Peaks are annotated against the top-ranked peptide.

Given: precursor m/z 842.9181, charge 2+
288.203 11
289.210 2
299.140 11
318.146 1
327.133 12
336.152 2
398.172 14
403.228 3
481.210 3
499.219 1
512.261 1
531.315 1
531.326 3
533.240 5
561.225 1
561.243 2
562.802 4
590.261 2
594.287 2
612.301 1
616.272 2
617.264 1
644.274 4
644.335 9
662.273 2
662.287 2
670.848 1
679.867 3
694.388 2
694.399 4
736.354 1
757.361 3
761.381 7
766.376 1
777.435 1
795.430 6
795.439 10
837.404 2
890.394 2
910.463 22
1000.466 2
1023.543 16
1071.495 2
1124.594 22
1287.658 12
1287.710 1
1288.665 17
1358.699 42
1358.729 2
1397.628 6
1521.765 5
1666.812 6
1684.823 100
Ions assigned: 288.20 y2; 403.23 y3; 531.33 y4; 694.39 y5; 795.44 y6; 910.46 y7; 1023.54 y8; 1124.59 y9; 562.80 y9²⁺; 1287.66 y10; 644.34 y10²⁺; 1358.70 y11; 1521.77 y12; 761.38 y12²⁺; 327.13 b2; 398.17 b3; 561.24 b4; 662.29 b5; 890.39 b7; 1397.63 b11; 777.44 y6-H2O; 670.85 y11-H2O²⁺; 644.27 b5-H2O; 757.36 b6-H2O; 299.14 a2; 533.24 a4; 1684.82 precursor; 499.22 internal YAYT; 1288.67 y10 13C
What it could be:
#1 YYAYTIDTYKDIR: 99%
PTMs: none; Molecular formula: C79H113N17O24; Monoisotopic mass: 1683.8144 Da; Precursor error: +4.3 ppm; Explained intensity: 87%; Bond coverage: 11 of 12; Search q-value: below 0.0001; Order not shown by the fragments: I12-R13

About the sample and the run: organism=Chryseobacterium nematophagum. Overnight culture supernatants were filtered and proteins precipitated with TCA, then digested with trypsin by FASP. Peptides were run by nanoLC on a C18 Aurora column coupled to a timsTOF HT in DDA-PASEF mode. Sample details: material: culture supernatant (secreted proteins); genotype: wild type; time: overnight culture; extract: TCA precipitation. Digestion enzyme: trypsin. What were the spectra measured on? timsTOF HT.